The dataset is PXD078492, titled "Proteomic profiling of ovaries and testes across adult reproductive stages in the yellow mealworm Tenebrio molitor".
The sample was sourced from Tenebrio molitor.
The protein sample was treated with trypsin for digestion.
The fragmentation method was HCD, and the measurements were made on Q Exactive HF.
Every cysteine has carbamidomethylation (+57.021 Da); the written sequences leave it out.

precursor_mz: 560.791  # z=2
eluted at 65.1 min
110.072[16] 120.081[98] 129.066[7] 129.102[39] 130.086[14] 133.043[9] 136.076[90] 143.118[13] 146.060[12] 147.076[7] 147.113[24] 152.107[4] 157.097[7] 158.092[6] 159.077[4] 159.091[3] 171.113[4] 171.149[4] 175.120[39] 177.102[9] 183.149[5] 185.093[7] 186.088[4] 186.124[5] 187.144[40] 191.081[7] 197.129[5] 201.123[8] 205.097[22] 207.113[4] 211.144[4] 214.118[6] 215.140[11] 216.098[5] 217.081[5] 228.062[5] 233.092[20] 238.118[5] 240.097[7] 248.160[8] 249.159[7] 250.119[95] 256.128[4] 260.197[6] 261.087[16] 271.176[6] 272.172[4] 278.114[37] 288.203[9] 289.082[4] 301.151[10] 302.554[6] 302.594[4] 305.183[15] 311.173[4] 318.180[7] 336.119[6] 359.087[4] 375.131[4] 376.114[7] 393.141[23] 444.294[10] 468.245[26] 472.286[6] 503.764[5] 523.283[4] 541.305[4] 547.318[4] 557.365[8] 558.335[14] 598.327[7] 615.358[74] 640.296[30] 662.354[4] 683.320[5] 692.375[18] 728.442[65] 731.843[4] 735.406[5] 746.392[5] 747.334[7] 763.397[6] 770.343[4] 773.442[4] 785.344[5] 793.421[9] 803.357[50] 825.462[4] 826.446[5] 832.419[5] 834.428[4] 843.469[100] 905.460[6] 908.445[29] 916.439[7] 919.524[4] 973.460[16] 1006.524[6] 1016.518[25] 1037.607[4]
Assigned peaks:
y1 +R	175.120
y2 +L	288.203
y4 +GV	444.294
y5 +N	558.335
y6 +G	615.358
y7 +L	728.442
y8 +D	843.469
y9 +Y	1006.524
b2 +NY	278.114
b3 +D	393.141
y1-NH3	158.092
y2-NH3	271.176
y5-NH3	541.305
y6-NH3	598.327
y8-H2O	825.462
y8-NH3	826.446
b2-NH3	261.087
b3-H2O	375.131
b3-NH3	376.114
a2	250.119
internal-GV-CO	129.102
internal-LG-CO	143.118
internal-GV	157.097
internal-LG	171.113
imm. Y	136.076
Candidates:
1. NYDLGNGVLR: 99%
Molecular formula: C48H77N15O16
Calculated monoisotopic mass: 1119.5673 Da
Share of listed intensity explained: 47%
Cleavages seen: 8 of 9
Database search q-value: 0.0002
Protein: Large ribosomal subunit protein eL6 (GEV33_004685, A0A8J6LME8)
Position in protein: 788-797
Protein's organism: Tenebrio molitor
Precursor neutral mass: 1119.567 Da
Further peaks fit a co-eluting peptide: FGIYGDYGTK/2 at m/z 560.77, with y1 147.113, b2 205.097, y2 248.160, y3 305.183, b3 318.180, y4 468.245, y6 640.296, y7 803.357, y8 916.439, y9 973.460